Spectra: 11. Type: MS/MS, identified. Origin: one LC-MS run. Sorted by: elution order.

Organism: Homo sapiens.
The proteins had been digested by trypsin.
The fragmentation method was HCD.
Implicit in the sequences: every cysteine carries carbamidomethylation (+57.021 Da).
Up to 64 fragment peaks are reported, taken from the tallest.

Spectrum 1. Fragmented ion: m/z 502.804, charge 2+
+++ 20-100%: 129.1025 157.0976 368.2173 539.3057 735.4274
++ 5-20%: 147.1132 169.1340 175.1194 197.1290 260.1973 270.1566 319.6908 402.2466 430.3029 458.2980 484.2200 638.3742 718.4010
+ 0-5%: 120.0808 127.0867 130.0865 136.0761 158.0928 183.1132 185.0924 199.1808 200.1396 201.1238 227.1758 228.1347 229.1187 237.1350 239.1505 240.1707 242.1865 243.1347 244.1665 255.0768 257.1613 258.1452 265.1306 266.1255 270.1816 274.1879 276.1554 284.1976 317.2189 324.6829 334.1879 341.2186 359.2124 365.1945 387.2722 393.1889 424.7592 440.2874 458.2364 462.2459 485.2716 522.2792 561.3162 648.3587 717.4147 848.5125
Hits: {"(carb)-LIPVHQVR": "near certain, 99%"}
Share of listed intensity explained: 75%
Precursor neutral mass: 1003.593 Da
Peak identities: 735.4274 is y6; 539.3057 is y4; 368.2173 is y6^2; 129.1025 is a1; 157.0976 is b1; 270.1566 is y4^2; 638.3742 is y5; 175.1194 is y1; 169.1340 is PV-CO internal; 402.2466 is y3; 718.4010 is y6-NH3; 319.6908 is y5^2; 197.1290 is PV internal; 462.2459 is PVHQ internal; 522.2792 is y4-NH3; 334.1879 is PVH internal; 274.1879 is y2; 561.3162 is PVHQV internal; 266.1255 is HQ internal; 270.1816 is b2; 158.0928 is y1-NH3; 257.1613 is y2-NH3; 848.5125 is y7; 365.1945 is VHQ internal; 200.1396 is QV-CO internal; 424.7592 is y7^2; 242.1865 is a2; 237.1350 is VH internal; 228.1347 is QV internal

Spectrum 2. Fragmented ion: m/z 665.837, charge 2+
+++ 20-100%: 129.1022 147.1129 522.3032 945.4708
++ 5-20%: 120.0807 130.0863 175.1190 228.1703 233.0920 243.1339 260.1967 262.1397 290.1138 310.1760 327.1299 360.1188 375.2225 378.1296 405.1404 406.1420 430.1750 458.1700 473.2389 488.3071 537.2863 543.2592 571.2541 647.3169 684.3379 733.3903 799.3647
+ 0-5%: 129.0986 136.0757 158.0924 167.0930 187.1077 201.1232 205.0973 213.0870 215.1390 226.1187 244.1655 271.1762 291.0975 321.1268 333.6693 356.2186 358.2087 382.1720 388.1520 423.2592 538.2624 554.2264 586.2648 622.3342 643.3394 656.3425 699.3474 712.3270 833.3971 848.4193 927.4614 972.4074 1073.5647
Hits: {"(carb)-DVKPDNMLLDK": "near certain, 99%"}
Share of listed intensity explained: 55%
Precursor neutral mass: 1329.659 Da
Peak identities: 129.1022 is y1-H2O; 945.4708 is y8; 147.1129 is y1; 458.1700 is PDNM internal; 262.1397 is y2; 571.2541 is PDNML internal; 327.1299 is PDN internal; 375.2225 is y3; 130.0863 is y1-NH3; 310.1760 is y5^2; 473.2389 is y8^2; 488.3071 is y4; 537.2863 is y9^2; 684.3379 is PDNMLL internal; 733.3903 is y6; 848.4193 is y7; 1073.5647 is y9; 927.4614 is y8-H2O; 712.3270 is b6; 358.2087 is a3

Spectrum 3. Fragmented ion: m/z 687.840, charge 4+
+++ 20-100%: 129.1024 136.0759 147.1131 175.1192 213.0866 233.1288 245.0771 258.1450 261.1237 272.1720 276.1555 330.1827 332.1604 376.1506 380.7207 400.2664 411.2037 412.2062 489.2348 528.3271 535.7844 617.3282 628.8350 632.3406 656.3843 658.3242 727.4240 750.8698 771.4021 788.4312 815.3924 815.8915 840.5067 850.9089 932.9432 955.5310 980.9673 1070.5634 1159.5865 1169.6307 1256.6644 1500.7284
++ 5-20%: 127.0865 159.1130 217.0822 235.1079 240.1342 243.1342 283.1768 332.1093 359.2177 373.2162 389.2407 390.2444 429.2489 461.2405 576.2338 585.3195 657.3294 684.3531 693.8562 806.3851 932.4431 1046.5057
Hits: {"(carb)-KKPDYLPYAEDESVDDLAQQKPR": "near certain, 99%"}
Share of listed intensity explained: 71%
Precursor neutral mass: 2747.331 Da
Peak identities: 1070.5634 is y9; 272.1720 is y2; 233.1288 is PY-CO internal; 727.4240 is y6; 850.9089 is y15^2; 656.3843 is y5; 136.0759 is Imm-Y; 628.8350 is y11^2; 376.1506 is PDY internal; 980.9673 is y17^2; 261.1237 is PY internal; 489.2348 is PDYL internal; 771.4021 is b6-NH3; 1169.6307 is y10; 528.3271 is y4; 750.8698 is y13^2; 840.5067 is y7; 175.1192 is y1; 400.2664 is y3; 955.5310 is y8; 1256.6644 is y11; 535.7844 is y9^2; 332.1604 is PYA internal; 932.9432 is y16^2+i; 213.0866 is PD internal; 245.0771 is ED internal; 815.8915 is y14^2+i; 788.4312 is b6; 658.3242 is b5-NH3; 815.3924 is y14^2; 1500.7284 is y13; 283.1768 is b2-NH3; 932.4431 is y16^2; 576.2338 is PYAED internal; 806.3851 is y14-H2O^2; 217.0822 is ES internal; 332.1093 is DES internal; 585.3195 is y10^2; 684.3531 is y12-H2O^2; 235.1079 is YA internal

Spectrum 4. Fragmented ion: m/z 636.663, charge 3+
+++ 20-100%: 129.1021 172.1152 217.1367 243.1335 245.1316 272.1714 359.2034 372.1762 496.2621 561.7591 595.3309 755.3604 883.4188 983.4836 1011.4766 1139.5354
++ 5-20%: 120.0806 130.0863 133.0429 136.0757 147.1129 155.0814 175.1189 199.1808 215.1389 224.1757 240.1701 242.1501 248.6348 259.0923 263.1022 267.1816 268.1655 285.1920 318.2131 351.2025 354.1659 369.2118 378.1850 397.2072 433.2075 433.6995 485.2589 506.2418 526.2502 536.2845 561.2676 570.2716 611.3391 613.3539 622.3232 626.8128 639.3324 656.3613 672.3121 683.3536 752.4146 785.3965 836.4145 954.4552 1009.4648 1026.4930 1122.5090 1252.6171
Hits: {"(carb)-KLEELIQGAQCVHSPR": "near certain, 99%"}
Share of listed intensity explained: 60%
Precursor neutral mass: 1906.967 Da
Peak identities: 1011.4766 is y9; 496.2621 is y4; 359.2034 is y3; 755.3604 is y6; 1139.5354 is y10; 372.1762 is LEE internal; 883.4188 is y7; 595.3309 is y5; 561.7591 is y10-NH3^2; 243.1335 is LE internal; 272.1714 is y2; 626.8128 is y11^2; 215.1389 is LE-CO internal; 506.2418 is y9^2; 561.2676 is y10-H2O^2; 259.0923 is EE internal; 485.2589 is LEEL internal; 175.1189 is y1; 954.4552 is y8; 639.3324 is b5-NH3; 1122.5090 is y10-NH3; 285.1920 is b2; 570.2716 is y10^2; 1252.6171 is y11; 397.2072 is b3-NH3; 752.4146 is b6-NH3; 683.3536 is y12^2; 656.3613 is b5; 433.6995 is y7-NH3^2; 526.2502 is b4-NH3; 267.1816 is b2-H2O; 242.1501 is IQ internal; 354.1659 is LEE-H2O internal; 433.2075 is y7-H2O^2; 378.1850 is y6^2; 248.6348 is y4^2; 268.1655 is b2-NH3; 133.0429 is Imm-C(cam)

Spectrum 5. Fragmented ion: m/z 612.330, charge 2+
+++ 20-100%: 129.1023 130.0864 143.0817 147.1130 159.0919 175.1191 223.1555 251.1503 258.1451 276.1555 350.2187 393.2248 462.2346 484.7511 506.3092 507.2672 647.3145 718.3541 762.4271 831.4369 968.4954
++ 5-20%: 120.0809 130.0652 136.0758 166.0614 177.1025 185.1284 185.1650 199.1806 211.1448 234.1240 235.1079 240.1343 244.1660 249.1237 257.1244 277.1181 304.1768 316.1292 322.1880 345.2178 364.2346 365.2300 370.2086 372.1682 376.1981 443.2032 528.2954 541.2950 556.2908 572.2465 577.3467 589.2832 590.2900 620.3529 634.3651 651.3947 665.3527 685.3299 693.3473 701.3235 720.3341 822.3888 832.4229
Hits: {"(carb)-VIHLAGQWEK": "near certain, 99%"}
Share of listed intensity explained: 73%
Precursor neutral mass: 1222.645 Da
Peak identities: 718.3541 is y6; 831.4369 is y7; 484.7511 is y8^2; 393.2248 is b3; 251.1503 is IH internal; 968.4954 is y8; 159.0919 is Imm-W; 147.1130 is y1; 462.2346 is y3; 223.1555 is IH-CO internal; 647.3145 is y5; 129.1023 is y1-H2O; 506.3092 is b4; 130.0864 is y1-NH3; 258.1451 is y2-H2O; 143.0817 is b1; 762.4271 is b7; 276.1555 is y2; 577.3467 is b5; 257.1244 is AGQ internal; 364.2346 is IHL internal; 590.2900 is y4; 316.1292 is WE internal; 443.2032 is AGQW internal; 365.2300 is a3; 634.3651 is b6; 370.2086 is LAGQ internal; 541.2950 is y9^2; 185.1284 is LA internal; 322.1880 is HLA internal; 701.3235 is y6-NH3; 372.1682 is GQW internal

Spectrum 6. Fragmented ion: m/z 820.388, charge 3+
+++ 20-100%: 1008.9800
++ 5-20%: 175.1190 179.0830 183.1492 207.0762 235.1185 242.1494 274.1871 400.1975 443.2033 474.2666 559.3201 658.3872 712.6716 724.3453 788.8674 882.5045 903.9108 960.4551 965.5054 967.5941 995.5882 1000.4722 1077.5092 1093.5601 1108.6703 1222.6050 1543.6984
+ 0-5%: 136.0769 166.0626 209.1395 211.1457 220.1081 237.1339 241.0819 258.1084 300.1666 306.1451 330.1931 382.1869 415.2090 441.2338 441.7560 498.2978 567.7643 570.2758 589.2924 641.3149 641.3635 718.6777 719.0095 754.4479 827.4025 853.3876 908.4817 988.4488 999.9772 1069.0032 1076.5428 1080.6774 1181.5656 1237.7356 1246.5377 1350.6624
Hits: {"(carb)-YVHPLTEEAIEEMERDGLER": "near certain, 99%"}
Share of listed intensity explained: 60%
Precursor neutral mass: 2458.142 Da
Peak identities: 1008.9800 is y17^2; 474.2666 is y4; 175.1190 is y1; 960.4551 is y16^2; 903.9108 is y15^2; 207.0762 is b1; 443.2033 is b3; 1000.4722 is y17-NH3^2; 1077.5092 is y18^2; 724.3453 is y12^2; 179.0830 is a1; 235.1185 is HP internal; 183.1492 is PL-CO internal; 788.8674 is y13^2; 853.3876 is y14^2; 999.9772 is y17-H2O^2; 237.1339 is VH internal; 136.0769 is Imm-Y; 1246.5377 is y10-NH3; 641.3149 is PLTEEA internal; 415.2090 is a3; 719.0095 is y18^3+i; 211.1457 is PL internal; 589.2924 is y5; 209.1395 is VH-CO internal; 567.7643 is y9^2; 1069.0032 is y18-NH3^2; 988.4488 is y8-NH3; 441.2338 is PLTE internal; 306.1451 is b2; 718.6777 is y18^3; 570.2758 is PLTEE internal

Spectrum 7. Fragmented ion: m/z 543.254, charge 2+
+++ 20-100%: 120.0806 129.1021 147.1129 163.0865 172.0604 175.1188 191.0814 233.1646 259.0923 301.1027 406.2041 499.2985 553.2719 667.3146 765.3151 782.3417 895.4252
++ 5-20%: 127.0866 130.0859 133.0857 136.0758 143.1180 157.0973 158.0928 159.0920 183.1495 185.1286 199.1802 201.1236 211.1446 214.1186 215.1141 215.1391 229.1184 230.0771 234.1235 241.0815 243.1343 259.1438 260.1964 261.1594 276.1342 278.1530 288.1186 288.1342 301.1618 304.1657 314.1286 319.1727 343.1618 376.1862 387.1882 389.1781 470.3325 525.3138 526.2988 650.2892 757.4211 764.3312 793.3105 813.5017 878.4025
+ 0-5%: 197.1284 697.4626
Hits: {"(carb)-FLDNFSSGR": "near certain, 99%"}
Share of listed intensity explained: 56%
Precursor neutral mass: 1084.493 Da
Peak identities: 782.3417 is y7; 163.0865 is a1; 120.0806 is Imm-F; 667.3146 is y6; 191.0814 is b1; 895.4252 is y8; 406.2041 is y4; 553.2719 is y5; 175.1188 is y1; 765.3151 is y7-NH3; 764.3312 is y7-H2O; 319.1727 is y3; 301.1618 is y3-H2O; 650.2892 is y6-NH3; 230.0771 is DN internal; 158.0928 is y1-NH3; 878.4025 is y8-NH3; 215.1141 is y2-NH3; 304.1657 is b2; 229.1184 is LD internal; 201.1236 is LD-CO internal; 343.1618 is LDN internal; 389.1781 is y4-NH3

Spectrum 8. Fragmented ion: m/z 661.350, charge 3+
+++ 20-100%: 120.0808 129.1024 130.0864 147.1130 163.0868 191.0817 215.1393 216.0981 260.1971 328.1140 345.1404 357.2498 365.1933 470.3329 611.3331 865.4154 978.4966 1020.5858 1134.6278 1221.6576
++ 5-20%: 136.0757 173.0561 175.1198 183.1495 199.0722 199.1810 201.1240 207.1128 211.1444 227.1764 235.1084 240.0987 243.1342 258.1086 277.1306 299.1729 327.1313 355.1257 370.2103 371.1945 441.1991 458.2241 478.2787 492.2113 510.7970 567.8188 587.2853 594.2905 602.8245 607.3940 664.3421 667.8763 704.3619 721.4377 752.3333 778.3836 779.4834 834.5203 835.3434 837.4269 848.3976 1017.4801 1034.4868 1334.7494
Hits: {"(carb)-FSQELLSNGELNHLPLK": "near certain, 99%"}
Share of listed intensity explained: 74%
Precursor neutral mass: 1981.028 Da
Peak identities: 357.2498 is y3; 163.0868 is a1; 120.0808 is Imm-F; 1221.6576 is y11; 147.1130 is y1; 345.1404 is SQE internal; 191.0817 is b1; 216.0981 is SQ internal; 260.1971 is y2; 1020.5858 is y9; 129.1024 is y1-H2O; 611.3331 is y11^2; 215.1393 is EL-CO internal; 470.3329 is y4; 130.0864 is y1-NH3; 365.1933 is LNH internal; 1134.6278 is y10; 834.5203 is y7; 243.1342 is EL internal; 667.8763 is y12^2; 183.1495 is LP-CO internal; 567.8188 is y10^2; 199.1810 is LL-CO internal; 258.1086 is QE internal; 458.2241 is SQEL internal; 211.1444 is LP internal; 721.4377 is y6; 607.3940 is y5; 1334.7494 is y12; 227.1764 is LL internal; 327.1313 is SQE-H2O internal; 371.1945 is QEL internal; 201.1240 is LS internal; 478.2787 is LNHL internal; 510.7970 is y9^2; 602.8245 is y11-NH3^2; 240.0987 is QE-H2O internal

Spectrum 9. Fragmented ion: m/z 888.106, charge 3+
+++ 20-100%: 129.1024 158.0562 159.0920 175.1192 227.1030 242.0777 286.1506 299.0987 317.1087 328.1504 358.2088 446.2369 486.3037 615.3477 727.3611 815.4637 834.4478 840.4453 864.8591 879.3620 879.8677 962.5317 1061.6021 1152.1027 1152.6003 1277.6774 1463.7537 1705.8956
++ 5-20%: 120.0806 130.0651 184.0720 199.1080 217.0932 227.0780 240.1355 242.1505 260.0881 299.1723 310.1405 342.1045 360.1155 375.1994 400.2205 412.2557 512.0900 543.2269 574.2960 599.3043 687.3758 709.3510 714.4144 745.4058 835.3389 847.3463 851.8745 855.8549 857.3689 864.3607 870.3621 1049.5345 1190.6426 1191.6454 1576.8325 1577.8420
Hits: {"(carb)-GGSDPETTGIQIWSEVFTVEKPGGK": "near certain, 99%"}
Share of listed intensity explained: 60%
Precursor neutral mass: 2661.296 Da
Peak identities: 358.2088 is y4; 962.5317 is y9; 1463.7537 is y13; 159.0920 is Imm-W; 1277.6774 is y12; 815.4637 is y8; 227.1030 is PE internal; 1152.6003 is y21^2+i; 486.3037 is y5; 615.3477 is y6; 158.0562 is b2; 242.0777 is GSD-H2O internal; 1152.1027 is y21^2; 328.1504 is PET internal; 129.1024 is y1-H2O; 1061.6021 is y10; 260.0881 is GSD internal; 227.0780 is b3-H2O; 1577.8420 is y14+i; 299.1723 is y6-H2O^2; 310.1405 is PET-H2O internal; 242.1505 is IQ internal; 714.4144 is y7; 1576.8325 is y14; 199.1080 is PE-CO internal; 599.3043 is PETTGI internal; 360.1155 is b4; 342.1045 is b4-H2O; 120.0806 is Imm-F; 217.0932 is a3; 1191.6454 is y11+i; 1190.6426 is y11; 412.2557 is GIQI internal; 400.2205 is TGIQ internal

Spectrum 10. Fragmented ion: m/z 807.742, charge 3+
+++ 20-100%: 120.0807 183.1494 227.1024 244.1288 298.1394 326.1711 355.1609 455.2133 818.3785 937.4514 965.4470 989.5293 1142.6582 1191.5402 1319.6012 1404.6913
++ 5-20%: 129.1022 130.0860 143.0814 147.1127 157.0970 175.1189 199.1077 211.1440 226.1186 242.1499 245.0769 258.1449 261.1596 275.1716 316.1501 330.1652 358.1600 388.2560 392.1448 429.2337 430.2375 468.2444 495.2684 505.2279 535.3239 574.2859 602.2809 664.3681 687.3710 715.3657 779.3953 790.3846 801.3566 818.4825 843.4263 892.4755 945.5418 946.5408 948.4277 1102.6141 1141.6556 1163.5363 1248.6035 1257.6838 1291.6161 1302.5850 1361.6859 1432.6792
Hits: {"(carb)-INDRFEFPEQLPLDEFLQK": "near certain, 99%"}
Share of listed intensity explained: 74%
Precursor neutral mass: 2420.204 Da
Peak identities: 965.4470 is b7; 989.5293 is y8; 818.3785 is b6; 355.1609 is PEQ internal; 1191.5402 is b9; 227.1024 is PE internal; 1319.6012 is b10; 937.4514 is a7; 455.2133 is PLDE internal; 326.1711 is PLD internal; 120.0807 is Imm-F; 1404.6913 is a11; 183.1494 is LP-CO internal; 392.1448 is DEF internal; 495.2684 is y8^2; 602.2809 is PLDEF internal; 129.1022 is a1; 779.3953 is y6; 715.3657 is PLDEFL internal; 892.4755 is y7; 199.1077 is PE-CO internal; 1432.6792 is b11; 801.3566 is b6-NH3; 790.3846 is a6; 664.3681 is y5; 275.1716 is y2; 1102.6141 is y9; 535.3239 is y4; 261.1596 is FL internal; 258.1449 is y2-NH3; 157.0970 is b1; 130.0860 is y1-NH3; 388.2560 is y3; 1302.5850 is b10-NH3; 948.4277 is b7-NH3; 505.2279 is LDEF internal; 242.1499 is QL internal; 211.1440 is LP internal; 245.0769 is DE internal; 147.1127 is y1; 468.2444 is PEQL internal; 358.1600 is LDE internal

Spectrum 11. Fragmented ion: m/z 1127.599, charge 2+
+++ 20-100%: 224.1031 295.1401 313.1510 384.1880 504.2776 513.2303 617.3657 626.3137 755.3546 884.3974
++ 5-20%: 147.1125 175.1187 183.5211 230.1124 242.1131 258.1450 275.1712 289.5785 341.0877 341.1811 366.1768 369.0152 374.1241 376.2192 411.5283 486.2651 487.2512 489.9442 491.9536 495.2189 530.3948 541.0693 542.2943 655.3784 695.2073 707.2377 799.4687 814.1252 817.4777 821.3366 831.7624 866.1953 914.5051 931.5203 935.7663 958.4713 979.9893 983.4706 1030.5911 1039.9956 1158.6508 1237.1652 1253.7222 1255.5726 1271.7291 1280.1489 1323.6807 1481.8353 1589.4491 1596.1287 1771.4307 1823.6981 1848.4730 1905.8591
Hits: {"(carb)-PTAAELEEVLQVNSLIQTQK": "near certain, 99%"}
Share of listed intensity explained: 78%
Precursor neutral mass: 2253.183 Da
Peak identities: 513.2303 is b5; 384.1880 is b4; 313.1510 is b3; 295.1401 is b3-H2O; 626.3137 is b6; 884.3974 is b8; 504.2776 is y4; 755.3546 is b7; 617.3657 is y5; 224.1031 is b2-H2O; 486.2651 is y4-H2O; 931.5203 is y8; 147.1125 is y1; 495.2189 is b5-H2O; 1030.5911 is y9; 376.2192 is y3; 366.1768 is b4-H2O; 242.1131 is b2; 983.4706 is b9; 1158.6508 is y10; 487.2512 is y4-NH3; 275.1712 is y2; 1323.6807 is b12; 258.1450 is y2-NH3; 817.4777 is y7; 799.4687 is y7-H2O; 230.1124 is QT internal; 1253.7222 is y11-H2O; 1271.7291 is y11; 1481.8353 is y13-H2O